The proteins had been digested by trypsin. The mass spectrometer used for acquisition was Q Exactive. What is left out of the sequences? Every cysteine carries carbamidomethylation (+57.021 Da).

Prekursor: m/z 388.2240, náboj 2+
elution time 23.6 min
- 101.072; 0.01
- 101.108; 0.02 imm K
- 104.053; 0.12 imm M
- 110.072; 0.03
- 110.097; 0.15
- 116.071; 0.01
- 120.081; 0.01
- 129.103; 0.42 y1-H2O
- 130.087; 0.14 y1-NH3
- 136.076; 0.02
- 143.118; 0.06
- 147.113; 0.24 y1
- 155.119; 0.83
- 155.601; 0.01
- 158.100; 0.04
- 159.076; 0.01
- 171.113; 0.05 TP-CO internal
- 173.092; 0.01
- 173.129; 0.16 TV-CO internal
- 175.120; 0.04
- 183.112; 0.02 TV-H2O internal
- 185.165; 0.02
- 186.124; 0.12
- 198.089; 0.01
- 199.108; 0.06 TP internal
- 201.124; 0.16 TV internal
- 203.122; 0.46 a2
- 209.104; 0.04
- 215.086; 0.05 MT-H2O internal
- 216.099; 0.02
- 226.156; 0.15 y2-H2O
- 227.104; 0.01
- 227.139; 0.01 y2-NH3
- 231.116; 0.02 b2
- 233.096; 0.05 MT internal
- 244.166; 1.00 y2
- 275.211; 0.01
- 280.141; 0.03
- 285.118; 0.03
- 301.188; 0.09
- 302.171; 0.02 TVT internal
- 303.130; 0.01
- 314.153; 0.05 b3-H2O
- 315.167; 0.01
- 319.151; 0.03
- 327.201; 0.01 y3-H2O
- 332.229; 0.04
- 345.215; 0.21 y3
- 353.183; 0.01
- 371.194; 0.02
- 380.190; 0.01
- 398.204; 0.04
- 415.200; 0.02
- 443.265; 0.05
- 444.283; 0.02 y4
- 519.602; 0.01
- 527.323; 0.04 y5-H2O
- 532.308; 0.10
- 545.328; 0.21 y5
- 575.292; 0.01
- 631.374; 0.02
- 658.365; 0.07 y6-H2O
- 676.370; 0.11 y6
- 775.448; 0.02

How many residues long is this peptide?
7 residues.

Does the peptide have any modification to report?
Nope.

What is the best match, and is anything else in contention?
1. VMTVTPK (very strong, 99%)

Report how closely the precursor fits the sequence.
A theoretical m/z of 388.2228 puts the error at +3.2 ppm.

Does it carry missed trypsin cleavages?
Missed cleavages: none.

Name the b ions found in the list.
b2.

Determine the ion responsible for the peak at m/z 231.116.
m/z 231.116: b2, the first 2 residues (VM), charge 1+.